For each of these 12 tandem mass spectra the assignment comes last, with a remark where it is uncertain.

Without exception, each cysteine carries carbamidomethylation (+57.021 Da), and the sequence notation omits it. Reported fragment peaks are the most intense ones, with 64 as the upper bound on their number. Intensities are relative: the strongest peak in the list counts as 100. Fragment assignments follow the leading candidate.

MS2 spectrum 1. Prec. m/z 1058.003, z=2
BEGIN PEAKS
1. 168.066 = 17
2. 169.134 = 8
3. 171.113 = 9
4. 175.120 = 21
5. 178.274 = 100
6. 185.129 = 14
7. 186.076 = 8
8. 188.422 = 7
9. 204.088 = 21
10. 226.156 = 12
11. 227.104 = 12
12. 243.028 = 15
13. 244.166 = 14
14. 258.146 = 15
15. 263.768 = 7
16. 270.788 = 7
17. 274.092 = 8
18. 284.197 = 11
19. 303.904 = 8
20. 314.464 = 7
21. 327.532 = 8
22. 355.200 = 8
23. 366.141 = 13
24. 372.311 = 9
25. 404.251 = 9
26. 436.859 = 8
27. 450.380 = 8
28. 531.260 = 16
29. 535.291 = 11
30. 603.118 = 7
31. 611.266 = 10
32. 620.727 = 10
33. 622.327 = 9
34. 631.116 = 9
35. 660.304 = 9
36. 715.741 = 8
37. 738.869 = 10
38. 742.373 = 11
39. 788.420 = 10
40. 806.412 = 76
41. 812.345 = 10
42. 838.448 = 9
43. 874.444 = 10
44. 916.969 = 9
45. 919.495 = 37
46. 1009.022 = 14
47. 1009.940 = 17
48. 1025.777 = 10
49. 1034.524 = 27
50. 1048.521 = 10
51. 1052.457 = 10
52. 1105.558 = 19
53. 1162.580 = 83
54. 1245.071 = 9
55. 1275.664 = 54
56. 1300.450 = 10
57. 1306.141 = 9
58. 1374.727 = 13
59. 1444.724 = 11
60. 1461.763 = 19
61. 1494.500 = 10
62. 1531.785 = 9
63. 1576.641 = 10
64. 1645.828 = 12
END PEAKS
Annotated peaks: 404.251 y3 +KEK | 535.291 y4 +M | 622.327 y5 +S | 806.412 y7 +PS | 919.495 y8 +L | 1034.524 y9 +D | 1105.558 y10 +A | 1162.580 y11 +G | 1275.664 y12 +L | 1374.727 y13 +V | 1461.763 y14 +S | 185.129 b2 +LA | 258.146 y2-H2O | 1444.724 y14-NH3 | 1531.785 y15-NH3 | 1645.828 y16-NH3 | 355.200 b4-H3PO4 | 742.373 b8-H3PO4 | 1009.022 prec-H3PO4++ | 171.113 internal LG | 531.260 internal PSSMK | 660.304 internal PSSMKE
Candidates:
  LAS(+79.97)TNSSVLGADLPSSMKEK, probability 0.50
  LAST(+79.97)NSSVLGADLPSSMKEK, probability 0.35
  LASTNS(+79.97)SVLGADLPSSMKEK, probability 0.15

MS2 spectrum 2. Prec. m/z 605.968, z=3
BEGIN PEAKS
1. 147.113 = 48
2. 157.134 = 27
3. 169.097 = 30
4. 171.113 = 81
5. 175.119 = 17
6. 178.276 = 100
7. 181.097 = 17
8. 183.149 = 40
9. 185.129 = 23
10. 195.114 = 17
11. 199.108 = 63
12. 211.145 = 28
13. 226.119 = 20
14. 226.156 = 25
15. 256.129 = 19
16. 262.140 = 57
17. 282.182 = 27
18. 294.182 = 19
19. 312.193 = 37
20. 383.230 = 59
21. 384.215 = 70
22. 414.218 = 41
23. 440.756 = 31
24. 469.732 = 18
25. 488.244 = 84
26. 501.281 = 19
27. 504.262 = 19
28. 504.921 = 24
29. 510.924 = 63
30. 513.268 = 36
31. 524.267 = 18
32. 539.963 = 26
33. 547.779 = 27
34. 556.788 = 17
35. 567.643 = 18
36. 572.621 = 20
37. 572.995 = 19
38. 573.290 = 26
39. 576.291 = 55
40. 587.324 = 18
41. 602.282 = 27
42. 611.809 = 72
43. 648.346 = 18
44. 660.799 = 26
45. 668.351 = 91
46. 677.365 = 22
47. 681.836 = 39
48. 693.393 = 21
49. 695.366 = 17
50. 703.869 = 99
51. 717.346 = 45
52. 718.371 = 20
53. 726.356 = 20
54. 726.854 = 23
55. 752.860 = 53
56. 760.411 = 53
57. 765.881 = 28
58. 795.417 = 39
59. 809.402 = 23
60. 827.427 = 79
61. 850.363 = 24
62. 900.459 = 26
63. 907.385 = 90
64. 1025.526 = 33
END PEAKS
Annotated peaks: 147.113 y1 +K | 262.140 y2 +D | 602.282 y5 +NPE | 827.427 y7 +PK | 414.218 y7++ | 1025.526 y9 +PT | 513.268 y9++ | 660.799 y12++ +AGS(+79.97) | 717.346 y13++ +L | 752.860 y14++ +A | 809.402 y15++ +L | 199.108 b2 +TP | 312.193 b3 +L | 383.230 b4 +A | 504.262 y9-H2O++ | 547.779 y10-H3PO4++ | 576.291 y11-H3PO4++ | 611.809 y12-H3PO4++ | 668.351 y13-H3PO4++ | 703.869 y14-H3PO4++ | 760.411 y15-H3PO4++ | 181.097 b2-H2O | 294.182 b3-H2O | 693.393 b8-H3PO4 | 171.113 a2 | 157.134 internal LA-CO | 183.149 internal PL-CO | 185.129 internal LA | 211.145 internal PL | 226.156 internal PK | 282.182 internal PLA
Candidates:
  TPLALAGS(+79.97)PTPKNPEDK, probability 0.98

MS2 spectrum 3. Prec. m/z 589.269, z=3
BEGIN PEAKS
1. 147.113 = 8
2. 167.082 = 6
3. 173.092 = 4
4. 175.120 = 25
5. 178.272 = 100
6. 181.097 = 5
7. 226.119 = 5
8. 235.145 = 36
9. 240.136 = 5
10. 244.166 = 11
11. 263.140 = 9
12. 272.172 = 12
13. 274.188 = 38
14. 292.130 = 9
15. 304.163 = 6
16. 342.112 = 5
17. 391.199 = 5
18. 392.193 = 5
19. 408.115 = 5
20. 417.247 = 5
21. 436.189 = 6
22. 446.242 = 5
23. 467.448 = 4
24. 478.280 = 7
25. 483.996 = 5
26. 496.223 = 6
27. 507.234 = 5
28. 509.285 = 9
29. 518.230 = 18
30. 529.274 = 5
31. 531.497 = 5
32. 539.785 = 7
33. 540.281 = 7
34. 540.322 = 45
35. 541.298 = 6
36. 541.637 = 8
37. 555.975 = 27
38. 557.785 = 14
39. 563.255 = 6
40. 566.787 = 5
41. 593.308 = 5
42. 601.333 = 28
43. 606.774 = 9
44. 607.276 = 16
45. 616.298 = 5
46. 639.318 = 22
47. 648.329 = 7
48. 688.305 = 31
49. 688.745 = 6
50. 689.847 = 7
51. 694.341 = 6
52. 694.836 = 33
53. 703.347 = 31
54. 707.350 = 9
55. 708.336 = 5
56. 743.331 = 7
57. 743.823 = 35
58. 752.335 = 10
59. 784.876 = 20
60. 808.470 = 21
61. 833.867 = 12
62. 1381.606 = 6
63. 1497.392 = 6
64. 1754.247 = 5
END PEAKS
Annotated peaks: 175.120 y1 +R | 304.163 y2 +E | 417.247 y3 +L | 601.333 y5 +PS | 563.255 y9++ | 606.774 y10++ +S | 688.305 y11++ +Y | 752.335 y12++ +Q | 833.867 y13++ +Y | 263.140 b2 +VY | 391.199 b3 +Q | 557.785 y10-H3PO4++ | 639.318 y11-H3PO4++ | 703.347 y12-H3PO4++ | 743.331 y12-H2O++ | 743.823 y12-NH3++ | 784.876 y13-H3PO4++ | 235.145 a2
Candidates:
  VYQYSNSRS(+79.97)PSLER, probability 0.80
  VYQYSNS(+79.97)RSPSLER, probability 0.15

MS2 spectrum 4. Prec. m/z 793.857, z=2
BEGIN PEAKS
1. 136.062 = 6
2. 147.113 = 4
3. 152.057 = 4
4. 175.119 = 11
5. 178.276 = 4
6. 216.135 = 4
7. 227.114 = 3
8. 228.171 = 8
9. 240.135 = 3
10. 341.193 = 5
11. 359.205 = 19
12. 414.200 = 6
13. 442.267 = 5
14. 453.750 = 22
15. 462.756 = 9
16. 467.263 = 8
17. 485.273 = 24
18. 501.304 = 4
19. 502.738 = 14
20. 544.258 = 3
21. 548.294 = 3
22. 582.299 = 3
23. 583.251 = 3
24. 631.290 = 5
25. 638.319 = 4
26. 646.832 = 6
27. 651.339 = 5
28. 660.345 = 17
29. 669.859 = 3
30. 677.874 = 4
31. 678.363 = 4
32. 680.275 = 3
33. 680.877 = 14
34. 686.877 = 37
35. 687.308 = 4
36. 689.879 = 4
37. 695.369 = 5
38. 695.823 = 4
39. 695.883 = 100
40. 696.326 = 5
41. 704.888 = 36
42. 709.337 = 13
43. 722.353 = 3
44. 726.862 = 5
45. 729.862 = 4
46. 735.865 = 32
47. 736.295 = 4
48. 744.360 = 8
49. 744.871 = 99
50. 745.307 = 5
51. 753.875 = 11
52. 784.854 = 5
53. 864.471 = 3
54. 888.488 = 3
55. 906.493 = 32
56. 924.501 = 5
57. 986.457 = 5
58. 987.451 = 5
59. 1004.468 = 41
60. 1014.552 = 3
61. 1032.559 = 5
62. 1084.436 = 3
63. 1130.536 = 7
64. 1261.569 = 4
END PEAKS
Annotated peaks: none made
Candidates: unidentified

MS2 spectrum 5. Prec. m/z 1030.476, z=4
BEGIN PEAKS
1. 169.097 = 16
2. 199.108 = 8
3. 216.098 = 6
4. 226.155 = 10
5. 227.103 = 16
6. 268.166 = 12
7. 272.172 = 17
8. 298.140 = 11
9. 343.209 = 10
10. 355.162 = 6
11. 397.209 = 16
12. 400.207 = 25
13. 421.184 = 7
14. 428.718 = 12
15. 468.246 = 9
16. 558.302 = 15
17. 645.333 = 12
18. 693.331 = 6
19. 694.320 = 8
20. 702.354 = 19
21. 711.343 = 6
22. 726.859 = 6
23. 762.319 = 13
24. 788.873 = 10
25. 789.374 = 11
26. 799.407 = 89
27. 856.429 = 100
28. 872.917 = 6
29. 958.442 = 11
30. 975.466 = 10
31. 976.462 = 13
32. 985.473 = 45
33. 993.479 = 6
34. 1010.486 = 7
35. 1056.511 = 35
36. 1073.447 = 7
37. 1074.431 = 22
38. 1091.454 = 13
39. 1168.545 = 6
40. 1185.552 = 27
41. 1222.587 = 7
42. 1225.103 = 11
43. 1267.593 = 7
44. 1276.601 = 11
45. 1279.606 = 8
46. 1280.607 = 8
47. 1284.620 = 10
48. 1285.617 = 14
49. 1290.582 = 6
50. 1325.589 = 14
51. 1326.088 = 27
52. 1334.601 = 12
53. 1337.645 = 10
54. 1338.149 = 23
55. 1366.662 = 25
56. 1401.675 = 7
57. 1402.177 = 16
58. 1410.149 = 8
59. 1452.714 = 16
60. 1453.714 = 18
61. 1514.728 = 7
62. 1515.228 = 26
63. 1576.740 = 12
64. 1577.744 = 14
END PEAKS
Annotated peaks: none made
Candidates: unknown

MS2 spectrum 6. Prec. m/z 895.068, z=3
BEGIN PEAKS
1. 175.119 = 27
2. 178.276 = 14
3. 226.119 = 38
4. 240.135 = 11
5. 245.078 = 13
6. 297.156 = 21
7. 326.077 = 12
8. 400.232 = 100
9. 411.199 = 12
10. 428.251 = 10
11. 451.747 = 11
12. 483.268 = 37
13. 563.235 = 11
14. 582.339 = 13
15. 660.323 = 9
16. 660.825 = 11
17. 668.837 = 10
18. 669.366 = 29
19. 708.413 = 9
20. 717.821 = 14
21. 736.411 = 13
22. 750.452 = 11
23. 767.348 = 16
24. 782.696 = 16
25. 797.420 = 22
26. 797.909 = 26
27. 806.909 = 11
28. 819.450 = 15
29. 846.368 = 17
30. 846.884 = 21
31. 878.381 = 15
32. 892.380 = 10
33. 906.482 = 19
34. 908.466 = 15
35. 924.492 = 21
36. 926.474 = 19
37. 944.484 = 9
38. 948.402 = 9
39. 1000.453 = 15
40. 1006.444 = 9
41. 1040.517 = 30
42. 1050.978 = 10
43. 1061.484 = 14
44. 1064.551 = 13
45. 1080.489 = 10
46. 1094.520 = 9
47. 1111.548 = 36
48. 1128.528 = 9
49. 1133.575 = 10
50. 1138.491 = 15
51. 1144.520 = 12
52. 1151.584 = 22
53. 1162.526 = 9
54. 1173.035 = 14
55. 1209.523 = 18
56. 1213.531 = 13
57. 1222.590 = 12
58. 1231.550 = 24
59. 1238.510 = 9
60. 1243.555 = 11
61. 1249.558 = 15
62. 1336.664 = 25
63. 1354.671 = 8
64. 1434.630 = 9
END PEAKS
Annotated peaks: 175.119 y1 +R | 400.232 y3 +PQ | 767.348 y6 +SVT(+79.97) | 1138.491 y9 +NEQ | 1209.523 y10 +A | 1434.630 y12 +PQ | 717.821 y12++ | 326.077 b3 +SGT(+79.97) | 948.402 b9 | 1061.484 b10 +I | 1162.526 b11 +T | 1249.558 b12 +S | 483.268 y4-H3PO4 | 563.235 y4-H2O | 582.339 y5-H3PO4 | 669.366 y6-H3PO4 | 797.420 y7-H3PO4 | 878.381 y7-NH3 | 926.474 y8-H3PO4 | 1006.444 y8-H2O | 1040.517 y9-H3PO4 | 1111.548 y10-H3PO4 | 1336.664 y12-H3PO4 | 668.837 y12-H3PO4++ | 1064.551 b11-H3PO4 | 1144.520 b11-H2O | 1151.584 b12-H3PO4 | 1231.550 b12-H2O | 226.119 internal PQ | 297.156 internal PQA | 411.199 internal PQAN
Candidates:
  SGT(+79.97)PPRQGSITSPQANEQSVT(+79.97)PQR, probability 0.80
  S(+79.97)GTPPRQGSITSPQANEQSVT(+79.97)PQR, probability 0.20

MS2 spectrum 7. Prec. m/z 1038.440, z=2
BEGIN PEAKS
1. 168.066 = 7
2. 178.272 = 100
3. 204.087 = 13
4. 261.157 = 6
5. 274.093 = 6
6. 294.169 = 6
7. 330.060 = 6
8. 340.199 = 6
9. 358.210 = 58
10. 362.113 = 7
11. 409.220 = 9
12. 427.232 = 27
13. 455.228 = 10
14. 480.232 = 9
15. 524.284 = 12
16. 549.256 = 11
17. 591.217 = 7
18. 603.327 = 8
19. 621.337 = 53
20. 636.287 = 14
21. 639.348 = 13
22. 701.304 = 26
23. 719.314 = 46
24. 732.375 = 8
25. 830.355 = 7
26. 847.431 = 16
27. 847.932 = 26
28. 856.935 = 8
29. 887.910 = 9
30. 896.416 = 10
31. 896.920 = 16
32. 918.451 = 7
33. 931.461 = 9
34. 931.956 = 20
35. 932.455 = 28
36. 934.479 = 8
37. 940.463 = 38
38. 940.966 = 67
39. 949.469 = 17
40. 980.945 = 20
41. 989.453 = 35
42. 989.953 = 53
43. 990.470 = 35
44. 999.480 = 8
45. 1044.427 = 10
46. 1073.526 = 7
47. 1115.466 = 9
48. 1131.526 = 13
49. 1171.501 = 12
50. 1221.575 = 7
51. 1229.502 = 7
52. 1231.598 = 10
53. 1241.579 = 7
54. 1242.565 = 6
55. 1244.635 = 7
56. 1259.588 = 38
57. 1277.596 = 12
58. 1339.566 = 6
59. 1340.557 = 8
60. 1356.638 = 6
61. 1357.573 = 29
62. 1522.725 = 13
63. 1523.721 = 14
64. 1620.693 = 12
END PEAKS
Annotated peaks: 261.157 y3 +GGK | 358.210 y4 +P | 719.314 y7 +PPS(+79.97) | 1131.526 y11 | 480.232 b4 | 1044.427 b9 | 1115.466 b10 +A | 1229.502 b11 +N | 1357.573 b12 +Q | 340.199 y4-H2O | 427.232 y5-H3PO4 | 524.284 y6-H3PO4 | 621.337 y7-H3PO4 | 701.304 y7-H2O | 830.355 y8-NH3 | 934.479 y10-H3PO4 | 1244.635 y13-H3PO4 | 896.416 y17-H3PO4++ | 549.256 b5-H2O | 636.287 b6-H3PO4 | 1259.588 b12-H3PO4 | 1339.566 b12-H2O | 1356.638 b13-H3PO4 | 1620.693 b15-H3PO4 | 989.453 prec-H3PO4++ | 294.169 internal HR | 362.113 internal PPS(+79.97) | 896.920 y17-H3PO4++ isotope | 989.953 prec-H3PO4++ isotope | 990.470 prec-H3PO4++ 2nd isotope | 1340.557 b12-H2O isotope
Candidates:
  ADHRSS(+79.97)PNVANQPPS(+79.97)PGGK, probability 0.55
  ADHRS(+79.97)SPNVANQPPS(+79.97)PGGK, probability 0.40

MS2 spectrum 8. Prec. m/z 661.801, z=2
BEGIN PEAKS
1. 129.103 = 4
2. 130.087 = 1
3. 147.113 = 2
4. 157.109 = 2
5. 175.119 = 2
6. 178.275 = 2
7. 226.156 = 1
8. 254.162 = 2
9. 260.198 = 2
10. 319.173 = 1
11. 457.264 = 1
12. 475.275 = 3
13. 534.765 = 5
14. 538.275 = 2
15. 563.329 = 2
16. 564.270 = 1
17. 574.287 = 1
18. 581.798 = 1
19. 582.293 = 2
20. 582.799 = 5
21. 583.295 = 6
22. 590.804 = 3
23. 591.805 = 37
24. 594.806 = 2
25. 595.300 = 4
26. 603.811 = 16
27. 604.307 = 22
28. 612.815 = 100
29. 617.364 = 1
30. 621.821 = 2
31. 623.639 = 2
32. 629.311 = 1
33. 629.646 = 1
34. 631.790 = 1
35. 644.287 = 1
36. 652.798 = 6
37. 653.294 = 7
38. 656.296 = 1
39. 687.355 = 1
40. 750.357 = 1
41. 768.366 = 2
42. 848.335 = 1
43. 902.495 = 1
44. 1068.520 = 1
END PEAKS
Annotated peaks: 175.119 y1 +R | 319.173 y3 +GS | 475.275 y4 +R | 687.355 y6 +PD | 254.162 b2 +RP | 848.335 b7 | 157.109 y1-H2O | 457.264 y4-H2O | 1068.520 y10-H3PO4 | 534.765 y10-H3PO4++ | 538.275 b5-H3PO4 | 750.357 b7-H3PO4 | 612.815 prec-H3PO4++ | 652.798 prec-H2O++ | 653.294 prec-NH3++
Candidates:
  RPNTS(+79.97)PDRGSR, probability 0.85
  RPNT(+79.97)SPDRGSR, probability 0.15

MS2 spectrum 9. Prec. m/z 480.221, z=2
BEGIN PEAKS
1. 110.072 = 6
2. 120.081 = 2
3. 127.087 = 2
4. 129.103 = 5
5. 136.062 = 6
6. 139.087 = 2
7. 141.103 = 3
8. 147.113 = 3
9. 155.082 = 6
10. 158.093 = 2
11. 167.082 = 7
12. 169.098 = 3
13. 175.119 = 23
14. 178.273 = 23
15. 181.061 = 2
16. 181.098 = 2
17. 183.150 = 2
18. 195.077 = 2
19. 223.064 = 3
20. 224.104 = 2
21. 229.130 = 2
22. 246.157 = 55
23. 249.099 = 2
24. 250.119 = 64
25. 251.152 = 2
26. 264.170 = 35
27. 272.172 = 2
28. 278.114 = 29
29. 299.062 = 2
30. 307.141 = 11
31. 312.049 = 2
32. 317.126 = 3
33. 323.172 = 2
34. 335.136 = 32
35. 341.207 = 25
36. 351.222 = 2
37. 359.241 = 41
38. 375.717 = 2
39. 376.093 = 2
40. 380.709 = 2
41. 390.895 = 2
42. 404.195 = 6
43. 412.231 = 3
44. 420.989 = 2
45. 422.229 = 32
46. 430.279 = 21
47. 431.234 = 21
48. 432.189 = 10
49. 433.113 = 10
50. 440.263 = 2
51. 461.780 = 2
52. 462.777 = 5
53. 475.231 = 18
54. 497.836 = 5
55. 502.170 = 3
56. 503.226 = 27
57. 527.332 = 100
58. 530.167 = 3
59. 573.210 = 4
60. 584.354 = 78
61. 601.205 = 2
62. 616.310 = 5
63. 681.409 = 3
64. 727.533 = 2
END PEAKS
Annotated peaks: none made
Candidates: none found

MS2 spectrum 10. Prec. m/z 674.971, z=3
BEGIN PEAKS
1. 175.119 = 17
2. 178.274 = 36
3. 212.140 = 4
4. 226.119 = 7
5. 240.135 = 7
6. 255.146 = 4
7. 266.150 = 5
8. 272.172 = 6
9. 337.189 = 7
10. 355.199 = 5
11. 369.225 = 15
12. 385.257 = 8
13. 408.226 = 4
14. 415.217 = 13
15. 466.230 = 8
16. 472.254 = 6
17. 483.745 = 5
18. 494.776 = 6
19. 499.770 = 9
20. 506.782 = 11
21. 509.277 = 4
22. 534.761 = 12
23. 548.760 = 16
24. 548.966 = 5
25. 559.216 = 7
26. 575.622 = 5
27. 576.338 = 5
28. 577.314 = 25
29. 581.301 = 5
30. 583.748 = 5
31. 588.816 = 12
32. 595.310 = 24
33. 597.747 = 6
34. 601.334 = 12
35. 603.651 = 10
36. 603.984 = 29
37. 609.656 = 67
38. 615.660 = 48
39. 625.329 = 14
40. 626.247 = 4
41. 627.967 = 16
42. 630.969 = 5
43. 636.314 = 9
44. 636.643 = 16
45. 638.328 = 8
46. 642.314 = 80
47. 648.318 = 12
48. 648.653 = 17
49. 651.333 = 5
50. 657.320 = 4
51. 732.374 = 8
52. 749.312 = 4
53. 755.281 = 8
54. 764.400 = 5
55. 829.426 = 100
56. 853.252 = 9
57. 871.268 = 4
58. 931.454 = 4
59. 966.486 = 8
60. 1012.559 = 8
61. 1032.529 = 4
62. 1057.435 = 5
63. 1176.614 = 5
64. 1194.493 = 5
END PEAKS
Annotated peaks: 175.119 y1 +R | 272.172 y2 +P | 385.257 y3 +I | 601.334 y5 +SE | 732.374 y6 +M | 829.426 y7 +P | 415.217 y7++ | 966.486 y8 +H | 483.745 y8++ | 1176.614 y10 +PL | 588.816 y10++ | 1057.435 b8 | 1194.493 b9 +H | 597.747 b9++ | 255.146 y2-NH3 | 749.312 b6-H3PO4 | 548.760 b9-H3PO4++ | 642.314 prec-H3PO4+++
Candidates:
  AERS(+79.97)RS(+79.97)PLHPMSEIPR, probability 0.99

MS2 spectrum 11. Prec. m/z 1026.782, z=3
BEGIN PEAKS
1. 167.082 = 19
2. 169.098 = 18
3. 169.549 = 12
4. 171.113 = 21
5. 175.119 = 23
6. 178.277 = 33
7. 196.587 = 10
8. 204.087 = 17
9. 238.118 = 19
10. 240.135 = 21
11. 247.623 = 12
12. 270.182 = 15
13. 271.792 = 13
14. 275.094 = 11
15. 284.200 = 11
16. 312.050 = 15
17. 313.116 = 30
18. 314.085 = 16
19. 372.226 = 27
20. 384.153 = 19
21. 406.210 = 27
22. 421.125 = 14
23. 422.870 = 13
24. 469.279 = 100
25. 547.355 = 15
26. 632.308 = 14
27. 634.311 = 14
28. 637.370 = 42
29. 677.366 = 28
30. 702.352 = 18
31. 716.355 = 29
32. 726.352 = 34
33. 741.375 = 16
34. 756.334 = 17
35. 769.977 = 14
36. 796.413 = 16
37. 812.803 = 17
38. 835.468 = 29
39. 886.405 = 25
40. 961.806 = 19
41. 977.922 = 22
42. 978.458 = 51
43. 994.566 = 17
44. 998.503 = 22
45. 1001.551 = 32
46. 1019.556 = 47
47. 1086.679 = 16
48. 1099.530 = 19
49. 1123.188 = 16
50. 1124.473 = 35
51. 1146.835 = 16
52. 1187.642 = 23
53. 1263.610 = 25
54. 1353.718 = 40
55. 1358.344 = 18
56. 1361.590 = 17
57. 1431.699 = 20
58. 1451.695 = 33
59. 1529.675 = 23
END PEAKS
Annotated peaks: none made
Candidates: unassigned

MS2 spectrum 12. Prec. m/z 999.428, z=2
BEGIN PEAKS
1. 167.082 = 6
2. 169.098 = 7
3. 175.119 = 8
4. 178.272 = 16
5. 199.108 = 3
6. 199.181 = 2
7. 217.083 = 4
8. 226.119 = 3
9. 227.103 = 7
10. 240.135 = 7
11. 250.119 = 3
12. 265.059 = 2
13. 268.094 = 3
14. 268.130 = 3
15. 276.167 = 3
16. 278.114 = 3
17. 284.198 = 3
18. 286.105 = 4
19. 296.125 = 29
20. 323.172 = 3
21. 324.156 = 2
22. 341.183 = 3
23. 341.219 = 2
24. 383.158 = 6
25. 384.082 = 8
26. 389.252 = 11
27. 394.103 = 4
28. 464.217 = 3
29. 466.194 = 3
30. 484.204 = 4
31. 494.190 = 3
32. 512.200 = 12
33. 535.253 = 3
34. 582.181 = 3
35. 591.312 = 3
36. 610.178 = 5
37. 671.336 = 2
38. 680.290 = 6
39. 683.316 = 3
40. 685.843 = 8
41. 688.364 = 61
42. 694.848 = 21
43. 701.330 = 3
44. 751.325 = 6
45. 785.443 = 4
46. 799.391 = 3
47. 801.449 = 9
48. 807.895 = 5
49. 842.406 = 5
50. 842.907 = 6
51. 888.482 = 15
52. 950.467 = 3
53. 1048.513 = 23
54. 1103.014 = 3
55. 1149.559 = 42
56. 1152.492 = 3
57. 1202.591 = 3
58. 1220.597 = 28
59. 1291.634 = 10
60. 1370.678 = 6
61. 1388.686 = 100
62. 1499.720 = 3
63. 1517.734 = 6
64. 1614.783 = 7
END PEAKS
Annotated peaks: 175.119 y1 +R | 276.167 y2 +T | 389.252 y3 +L | 591.312 y5 +SD | 688.364 y6 +P | 801.449 y7 +L | 888.482 y8 +S | 1048.513 y9 +C | 1149.559 y10 +T | 1220.597 y11 +A | 1291.634 y12 +A | 1388.686 y13 +P | 694.848 y13++ | 1517.734 y14 +E | 1614.783 y15 +P | 807.895 y15++ | 217.083 b2 +SE | 384.082 b3 +S(+79.97) | 610.178 b5 +PE | 671.336 y6-NH3 | 1202.591 y11-H2O | 1370.678 y13-H2O | 685.843 y13-H2O++ | 1499.720 y14-H2O | 842.406 y16-H3PO4++ | 286.105 b3-H3PO4 | 383.158 b4-H3PO4 | 512.200 b5-H3PO4 | 680.290 b7-H3PO4 | 751.325 b8-H3PO4 | 582.181 a5 | 169.098 internal PA | 199.108 internal PE-CO | 227.103 internal PE | 240.135 internal PAA | 265.059 internal S(+79.97)P | 324.156 internal PEP | 341.183 internal PAAT | 394.103 internal ES(+79.97)P | 842.907 y16-H3PO4++ isotope
Candidates:
  SES(+79.97)PEPAATCSLPSDLTR, probability 0.99

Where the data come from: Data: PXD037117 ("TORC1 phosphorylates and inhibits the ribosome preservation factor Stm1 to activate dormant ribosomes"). Species listed for the study: Saccharomyces cerevisiae and Homo sapiens. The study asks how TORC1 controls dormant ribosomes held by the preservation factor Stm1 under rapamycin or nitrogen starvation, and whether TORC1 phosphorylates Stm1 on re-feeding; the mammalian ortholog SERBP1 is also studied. Which instrument? Orbitrap Fusion Lumos.